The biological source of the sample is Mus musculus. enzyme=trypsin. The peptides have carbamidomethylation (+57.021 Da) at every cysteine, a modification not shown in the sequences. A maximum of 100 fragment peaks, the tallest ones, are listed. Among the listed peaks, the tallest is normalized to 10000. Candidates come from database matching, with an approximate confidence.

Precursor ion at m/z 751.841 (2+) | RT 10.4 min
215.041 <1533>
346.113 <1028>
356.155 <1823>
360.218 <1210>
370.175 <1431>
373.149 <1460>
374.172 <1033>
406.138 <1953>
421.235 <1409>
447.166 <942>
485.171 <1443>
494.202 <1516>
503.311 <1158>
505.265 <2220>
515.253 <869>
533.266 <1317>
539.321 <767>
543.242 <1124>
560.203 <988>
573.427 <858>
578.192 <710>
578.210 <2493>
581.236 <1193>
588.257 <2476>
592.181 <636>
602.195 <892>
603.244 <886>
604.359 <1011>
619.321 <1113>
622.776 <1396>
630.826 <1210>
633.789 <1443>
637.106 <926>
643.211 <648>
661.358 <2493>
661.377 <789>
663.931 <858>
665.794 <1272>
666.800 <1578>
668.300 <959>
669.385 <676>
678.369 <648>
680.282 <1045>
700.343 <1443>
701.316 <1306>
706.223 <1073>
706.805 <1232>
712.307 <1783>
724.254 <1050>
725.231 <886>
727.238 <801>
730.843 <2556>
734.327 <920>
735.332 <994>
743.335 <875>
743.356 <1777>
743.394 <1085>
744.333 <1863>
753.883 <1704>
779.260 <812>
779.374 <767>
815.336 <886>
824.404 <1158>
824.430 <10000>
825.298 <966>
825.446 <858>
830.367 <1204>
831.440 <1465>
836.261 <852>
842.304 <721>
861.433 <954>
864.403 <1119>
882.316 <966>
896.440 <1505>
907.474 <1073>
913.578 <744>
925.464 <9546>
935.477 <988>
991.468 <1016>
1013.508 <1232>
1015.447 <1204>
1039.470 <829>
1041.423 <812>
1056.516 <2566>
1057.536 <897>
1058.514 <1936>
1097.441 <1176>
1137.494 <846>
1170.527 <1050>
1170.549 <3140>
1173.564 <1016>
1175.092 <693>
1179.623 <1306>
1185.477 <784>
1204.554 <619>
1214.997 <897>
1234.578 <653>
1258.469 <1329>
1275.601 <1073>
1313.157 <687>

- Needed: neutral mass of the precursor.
  1501.667 Da; that is (m/z − 1.00728) times 2.

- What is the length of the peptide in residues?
  Peptide length = 14 residues.

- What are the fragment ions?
  360.218 y4
661.358 y7 +GPF
824.430 y8 +Y
925.464 y9 +T
1056.516 y10 +M
1170.549 y11 +N
665.794 y12^2 +C
701.316 y13^2 +A
447.166 b4
578.210 b5 +M
842.304 b7 +TY
907.474 y9-18
1039.470 y10-17
560.203 b5-18
825.298 b7-17
882.316 b8-17
743.335 parent-17^2
346.113 internal-ACN

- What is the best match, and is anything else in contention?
  TACNMTYGPFGGVK
Conf.: 99%

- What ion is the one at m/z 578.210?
  m/z 578.210 is due to b5, that is, the first 5 residues (TACNM), charge 1+.

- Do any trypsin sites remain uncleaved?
  No missed sites.

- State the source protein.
  Protein PTHB1 (Bbs9, Q811G0), residues 134 to 147.